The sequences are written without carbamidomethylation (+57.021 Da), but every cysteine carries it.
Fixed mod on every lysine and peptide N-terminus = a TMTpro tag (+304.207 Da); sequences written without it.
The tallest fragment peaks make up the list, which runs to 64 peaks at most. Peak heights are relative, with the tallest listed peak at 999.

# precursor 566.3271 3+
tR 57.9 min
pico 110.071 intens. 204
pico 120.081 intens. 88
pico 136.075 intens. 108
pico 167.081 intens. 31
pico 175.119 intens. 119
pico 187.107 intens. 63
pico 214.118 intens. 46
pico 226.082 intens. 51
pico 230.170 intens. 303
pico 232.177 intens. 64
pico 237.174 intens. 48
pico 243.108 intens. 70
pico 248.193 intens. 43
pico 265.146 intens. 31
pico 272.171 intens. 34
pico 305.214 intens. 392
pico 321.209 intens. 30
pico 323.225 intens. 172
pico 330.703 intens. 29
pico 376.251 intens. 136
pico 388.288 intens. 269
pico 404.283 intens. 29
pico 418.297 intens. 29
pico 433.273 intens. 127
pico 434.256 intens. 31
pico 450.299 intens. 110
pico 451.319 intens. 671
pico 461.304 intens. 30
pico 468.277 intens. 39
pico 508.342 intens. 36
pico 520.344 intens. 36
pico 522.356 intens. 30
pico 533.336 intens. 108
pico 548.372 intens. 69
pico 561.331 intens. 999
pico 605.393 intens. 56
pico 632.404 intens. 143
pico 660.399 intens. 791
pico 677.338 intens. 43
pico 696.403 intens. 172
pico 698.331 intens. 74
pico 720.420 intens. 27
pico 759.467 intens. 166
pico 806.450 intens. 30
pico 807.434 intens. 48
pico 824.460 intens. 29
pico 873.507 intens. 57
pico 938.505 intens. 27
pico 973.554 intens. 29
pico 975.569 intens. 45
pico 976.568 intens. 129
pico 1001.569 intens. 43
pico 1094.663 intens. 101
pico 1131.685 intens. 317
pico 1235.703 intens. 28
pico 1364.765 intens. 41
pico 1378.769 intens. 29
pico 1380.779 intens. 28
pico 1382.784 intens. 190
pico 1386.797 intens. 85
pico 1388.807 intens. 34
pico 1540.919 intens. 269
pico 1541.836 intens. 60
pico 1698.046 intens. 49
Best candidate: AGQVVNQMNK
Est. probability: 0.99
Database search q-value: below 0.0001
Order not shown by the fragments: M8-N9
Assigned peaks:
pico 110.071 intens. 204 ?
pico 120.081 intens. 88 ?
pico 136.075 intens. 108 ?
pico 167.081 intens. 31 ?
pico 175.119 intens. 119 ?
pico 187.107 intens. 63 ?
pico 214.118 intens. 46 VN internal
pico 226.082 intens. 51 ?
pico 230.170 intens. 303 ?
pico 232.177 intens. 64 ?
pico 237.174 intens. 48 ?
pico 243.108 intens. 70 NQ internal
pico 248.193 intens. 43 ?
pico 265.146 intens. 31 ?
pico 272.171 intens. 34 ?
pico 305.214 intens. 392 cleaved tag
pico 321.209 intens. 30 ?
pico 323.225 intens. 172 ?
pico 330.703 intens. 29 ?
pico 376.251 intens. 136 b1
pico 388.288 intens. 269 ?
pico 404.283 intens. 29 ?
pico 418.297 intens. 29 ?
pico 433.273 intens. 127 b2
pico 434.256 intens. 31 ?
pico 450.299 intens. 110 ?
pico 451.319 intens. 671 y1
pico 461.304 intens. 30 ?
pico 468.277 intens. 39 ?
pico 508.342 intens. 36 ?
pico 520.344 intens. 36 ?
pico 522.356 intens. 30 ?
pico 533.336 intens. 108 a3
pico 548.372 intens. 69 ?
pico 561.331 intens. 999 b3
pico 605.393 intens. 56 ?
pico 632.404 intens. 143 a4
pico 660.399 intens. 791 b4
pico 677.338 intens. 43 ?
pico 696.403 intens. 172 y3
pico 698.331 intens. 74 ?
pico 720.420 intens. 27 ?
pico 759.467 intens. 166 b5
pico 806.450 intens. 30 y4-H2O
pico 807.434 intens. 48 y4-NH3
pico 824.460 intens. 29 y4
pico 873.507 intens. 57 b6
pico 938.505 intens. 27 y5
pico 973.554 intens. 29 ?
pico 975.569 intens. 45 ?
pico 976.568 intens. 129 ?
pico 1001.569 intens. 43 b7
pico 1094.663 intens. 101 ?
pico 1131.685 intens. 317 ?
pico 1235.703 intens. 28 ?
pico 1364.765 intens. 41 ?
pico 1378.769 intens. 29 ?
pico 1380.779 intens. 28 ?
pico 1382.784 intens. 190 ?
pico 1386.797 intens. 85 ?
pico 1388.807 intens. 34 ?
pico 1540.919 intens. 269 ?
pico 1541.836 intens. 60 ?
pico 1698.046 intens. 49 ?

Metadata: Source organism: Mus musculus. Sample details: material: chondrocytes; extract: total protein (unenriched); fraction: 09. Protein cleavage by trypsin. These spectra were measured on Orbitrap Fusion Lumos.